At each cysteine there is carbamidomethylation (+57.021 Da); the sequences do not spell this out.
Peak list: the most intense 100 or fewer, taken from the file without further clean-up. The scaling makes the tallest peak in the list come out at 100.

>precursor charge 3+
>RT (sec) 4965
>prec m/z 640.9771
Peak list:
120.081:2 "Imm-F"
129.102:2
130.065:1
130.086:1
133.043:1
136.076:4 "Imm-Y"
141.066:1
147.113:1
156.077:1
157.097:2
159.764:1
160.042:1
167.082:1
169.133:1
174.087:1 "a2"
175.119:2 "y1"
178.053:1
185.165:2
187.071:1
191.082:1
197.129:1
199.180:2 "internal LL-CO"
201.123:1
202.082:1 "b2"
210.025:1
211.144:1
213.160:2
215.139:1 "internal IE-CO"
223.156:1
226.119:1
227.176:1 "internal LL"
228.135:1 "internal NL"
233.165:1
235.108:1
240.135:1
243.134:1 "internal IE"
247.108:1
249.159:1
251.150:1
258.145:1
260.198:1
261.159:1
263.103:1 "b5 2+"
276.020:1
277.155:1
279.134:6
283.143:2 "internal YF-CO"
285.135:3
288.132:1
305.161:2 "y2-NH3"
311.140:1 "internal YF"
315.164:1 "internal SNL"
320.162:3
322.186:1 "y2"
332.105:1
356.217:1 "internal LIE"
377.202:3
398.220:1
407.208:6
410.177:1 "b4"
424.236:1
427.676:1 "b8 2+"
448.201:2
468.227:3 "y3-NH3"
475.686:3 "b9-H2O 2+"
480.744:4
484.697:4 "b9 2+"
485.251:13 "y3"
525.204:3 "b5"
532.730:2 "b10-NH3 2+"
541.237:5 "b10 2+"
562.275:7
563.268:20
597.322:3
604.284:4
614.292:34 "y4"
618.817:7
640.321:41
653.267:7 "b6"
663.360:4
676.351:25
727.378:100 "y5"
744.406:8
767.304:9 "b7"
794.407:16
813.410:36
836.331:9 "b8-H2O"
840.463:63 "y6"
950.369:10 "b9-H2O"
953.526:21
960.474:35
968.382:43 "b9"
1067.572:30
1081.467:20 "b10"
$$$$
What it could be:
* NSAHDQNSNLLIEYFR (0.99)
Modified residues: none; Calculated mass: 1919.9126 Da; Precursor error: -1.6 ppm; Intensity explained: 53%; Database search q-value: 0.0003; Organism: Homo sapiens; Cleavage: one end was not made by the enzyme; Residues the ladder does not order: N1-S2, A3-H4

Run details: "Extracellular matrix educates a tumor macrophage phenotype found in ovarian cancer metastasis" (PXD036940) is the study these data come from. The sample comes from Homo sapiens. Conditions of this sample: clinical group: ovarian cancer metastasis; extract: ECM enrichment, urea solubilization, trypsin digest. Digest: trypsin. Spectra were acquired on Q Exactive.